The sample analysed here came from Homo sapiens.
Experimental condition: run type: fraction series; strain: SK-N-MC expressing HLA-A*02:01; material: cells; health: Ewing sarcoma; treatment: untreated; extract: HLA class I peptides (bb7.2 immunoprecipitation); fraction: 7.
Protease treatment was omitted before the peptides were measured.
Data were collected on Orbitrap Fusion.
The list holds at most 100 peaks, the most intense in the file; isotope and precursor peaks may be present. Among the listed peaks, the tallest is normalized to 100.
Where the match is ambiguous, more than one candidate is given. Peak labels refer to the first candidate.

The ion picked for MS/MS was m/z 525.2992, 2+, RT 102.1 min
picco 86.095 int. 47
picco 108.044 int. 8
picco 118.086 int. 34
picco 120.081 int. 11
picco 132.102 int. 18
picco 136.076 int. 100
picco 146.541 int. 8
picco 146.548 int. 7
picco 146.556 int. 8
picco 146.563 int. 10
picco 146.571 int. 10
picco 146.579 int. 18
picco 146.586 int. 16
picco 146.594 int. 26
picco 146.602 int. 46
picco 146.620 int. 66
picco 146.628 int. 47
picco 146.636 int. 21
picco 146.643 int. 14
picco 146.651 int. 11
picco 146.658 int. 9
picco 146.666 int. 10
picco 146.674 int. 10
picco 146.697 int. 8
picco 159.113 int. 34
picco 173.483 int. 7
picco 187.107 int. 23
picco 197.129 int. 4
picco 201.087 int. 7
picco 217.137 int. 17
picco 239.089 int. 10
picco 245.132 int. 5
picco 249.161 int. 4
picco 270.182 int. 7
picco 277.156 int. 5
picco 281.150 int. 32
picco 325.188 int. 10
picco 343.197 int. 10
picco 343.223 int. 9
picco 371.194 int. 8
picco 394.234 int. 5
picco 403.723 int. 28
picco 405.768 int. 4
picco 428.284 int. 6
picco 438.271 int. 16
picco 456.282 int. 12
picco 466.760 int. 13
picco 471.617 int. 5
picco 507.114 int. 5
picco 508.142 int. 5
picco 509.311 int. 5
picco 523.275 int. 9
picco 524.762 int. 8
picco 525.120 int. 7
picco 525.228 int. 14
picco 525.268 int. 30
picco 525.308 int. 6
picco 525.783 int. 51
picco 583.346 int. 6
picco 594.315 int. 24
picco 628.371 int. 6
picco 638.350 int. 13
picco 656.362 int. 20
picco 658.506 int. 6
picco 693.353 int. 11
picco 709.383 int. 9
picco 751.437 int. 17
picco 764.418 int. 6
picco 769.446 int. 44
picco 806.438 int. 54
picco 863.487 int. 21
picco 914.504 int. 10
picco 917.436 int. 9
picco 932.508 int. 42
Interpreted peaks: 86.10 immonium L/I, 118.09 y1, 136.08 immonium Y, 159.11 a2, 187.11 b2, 201.09 internal AE, 249.16 internal LY-CO, 270.18 internal VGL, 277.16 internal LY, 281.15 y2, 325.19 b4-H2O, 343.20 b4, 371.19 internal GLAE, 394.23 y3, 428.28 a5, 438.27 b5-H2O, 456.28 b5, 509.31 b6-H2O, 523.28 y4, 594.32 y5, 638.35 b7-H2O, 656.36 b7, 751.44 b8-H2O, 764.42 y7, 769.45 b8, 863.49 y8, 914.50 b9-H2O, 932.51 b9
Sequence: SVVGLAELYV - 99%
Monoisotopic mass: 1048.5805 Da
Precursor error: +3.2 ppm
Matched intensity: 45%
Bonds covered: 8 of 9
Protein: Vacuolar ATPase assembly protein VMA12 (VMA12, Q8N511)
Residues: 187-196
Species: Homo sapiens
Observed mass: 1048.584 Da